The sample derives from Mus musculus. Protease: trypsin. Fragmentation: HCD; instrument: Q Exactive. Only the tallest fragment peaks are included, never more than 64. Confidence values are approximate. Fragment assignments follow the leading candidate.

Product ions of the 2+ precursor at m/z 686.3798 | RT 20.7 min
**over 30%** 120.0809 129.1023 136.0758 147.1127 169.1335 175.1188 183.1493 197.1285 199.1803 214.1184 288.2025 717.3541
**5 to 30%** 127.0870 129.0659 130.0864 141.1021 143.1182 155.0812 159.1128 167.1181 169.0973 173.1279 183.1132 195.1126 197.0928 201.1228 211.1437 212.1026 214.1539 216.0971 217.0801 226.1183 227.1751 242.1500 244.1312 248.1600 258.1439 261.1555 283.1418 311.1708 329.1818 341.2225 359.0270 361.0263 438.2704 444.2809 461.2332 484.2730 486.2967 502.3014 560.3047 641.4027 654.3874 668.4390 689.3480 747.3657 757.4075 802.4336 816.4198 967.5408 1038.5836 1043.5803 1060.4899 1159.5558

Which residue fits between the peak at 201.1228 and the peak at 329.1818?
It works out to 128.0590, which fits glutamine (Q) (residue mass 128.0586).

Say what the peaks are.
y1 +K 147.1127, y2 +N 261.1555, y4 +AE 461.2332, y5 +V 560.3047, y6 +E 689.3480, y7 +L 802.4336, y9 +LQ 1043.5803, b2 +LS 201.1228, b3 +Q 329.1818, y1-H2O 129.1023, y1-NH3 130.0864, y2-NH3 244.1312, b2-H2O 183.1132, b3-H2O 311.1708, a2 173.1279

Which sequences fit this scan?
LSQLQLEVAENK
Conf.: high

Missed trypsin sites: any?
Missed sites: 0.